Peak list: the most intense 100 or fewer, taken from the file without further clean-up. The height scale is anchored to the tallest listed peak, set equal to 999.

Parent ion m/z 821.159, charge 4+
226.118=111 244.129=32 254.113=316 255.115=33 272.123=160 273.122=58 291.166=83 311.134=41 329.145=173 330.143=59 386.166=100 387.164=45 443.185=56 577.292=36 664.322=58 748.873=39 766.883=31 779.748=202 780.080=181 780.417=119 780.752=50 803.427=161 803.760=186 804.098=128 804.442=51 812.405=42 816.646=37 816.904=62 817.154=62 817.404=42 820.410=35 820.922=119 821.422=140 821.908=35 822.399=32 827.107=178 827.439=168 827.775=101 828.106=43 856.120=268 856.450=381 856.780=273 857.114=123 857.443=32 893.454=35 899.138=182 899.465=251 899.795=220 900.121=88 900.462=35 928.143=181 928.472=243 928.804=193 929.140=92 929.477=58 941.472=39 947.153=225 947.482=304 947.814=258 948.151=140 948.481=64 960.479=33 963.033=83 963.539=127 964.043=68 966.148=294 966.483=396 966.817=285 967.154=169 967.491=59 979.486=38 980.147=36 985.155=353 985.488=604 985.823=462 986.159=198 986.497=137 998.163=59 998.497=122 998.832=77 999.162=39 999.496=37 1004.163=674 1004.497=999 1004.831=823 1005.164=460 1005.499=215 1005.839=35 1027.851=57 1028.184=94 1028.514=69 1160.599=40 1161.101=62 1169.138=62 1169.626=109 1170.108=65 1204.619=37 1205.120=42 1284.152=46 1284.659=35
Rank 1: (+42.01)-ASAGGGGSESAAPEADRPQPRPFLIGVSGGTASGK
How sure: almost certain
Modifications: acetylation on the N-terminus
Theoretical neutral mass: 3280.6072 Da
Bond coverage: 15 of 34
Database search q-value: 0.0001
Protein match: Uridine-cytidine kinase 1 (Uck1, P52623)
Residues: 2-36
Taxon: Mus musculus
Order not shown by the fragments: A1-S2, P13-D16, R17-V27, G29-A32, S33-K35
Assigned peaks:
int(PQ): 226.118
a3: 244.129
b3-H2O: 254.113
b3-H2O isotope: 255.115
b3: 272.123
y3: 291.166
b4-H2O: 311.134
b4: 329.145
b5: 386.166
b6: 443.185
y7: 577.292
y8: 664.322
y23+++: 779.748
y23+++ isotope: 780.080
y23+++ 2nd isotope: 780.417
y23+++ 3rd isotope: 780.752
y24+++: 803.427
y24+++ isotope: 803.760
y24+++ 2nd isotope: 804.098
p-H2O++++: 816.646
p-NH3++++: 816.904
p-NH3++++ isotope: 817.154
p-NH3++++ 2nd isotope: 817.404
y25+++: 827.107
y25+++ isotope: 827.439
y25+++ 2nd isotope: 827.775
y25+++ 3rd isotope: 828.106
y26+++: 856.120
y26+++ isotope: 856.450
y26+++ 2nd isotope: 856.780
y26+++ 3rd isotope: 857.114
y27+++: 899.138
y27+++ isotope: 899.465
y27+++ 2nd isotope: 899.795
y27+++ 3rd isotope: 900.121
y28+++: 928.143
y28+++ isotope: 928.472
y28+++ 2nd isotope: 928.804
y28+++ 3rd isotope: 929.140
y29+++: 947.153
y29+++ isotope: 947.482
y29+++ 2nd isotope: 947.814
y29+++ 3rd isotope: 948.151
y19++: 963.033
y19++ isotope: 963.539
y19++ 2nd isotope: 964.043
y30+++: 966.148
y30+++ isotope: 966.483
y30+++ 2nd isotope: 966.817
y30+++ 3rd isotope: 967.154
y31+++: 985.155
y31+++ isotope: 985.488
y31+++ 2nd isotope: 985.823
y31+++ 3rd isotope: 986.159
y32+++: 1004.163
y32+++ isotope: 1004.497
y32+++ 2nd isotope: 1004.831
y32+++ 3rd isotope: 1005.164
y33+++: 1027.851
y33+++ isotope: 1028.184
y33+++ 2nd isotope: 1028.514
y23-NH3++: 1160.599
y23-NH3++ isotope: 1161.101
y23++: 1169.138
y24++: 1204.619
y24++ isotope: 1205.120

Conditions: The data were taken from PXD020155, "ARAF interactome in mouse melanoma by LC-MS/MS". This one is from Mus musculus. The sample: strain: NRAS-mutated mouse melanoma cells; material: cultured melanoma cells; medium: HAM F-12 with 10% fetal bovine serum; extract: anti-ARAF immunoprecipitation, on-bead tryptic digest. Protease for the digest: trypsin. Instrument: Q Exactive HF-X (fragmentation by HCD).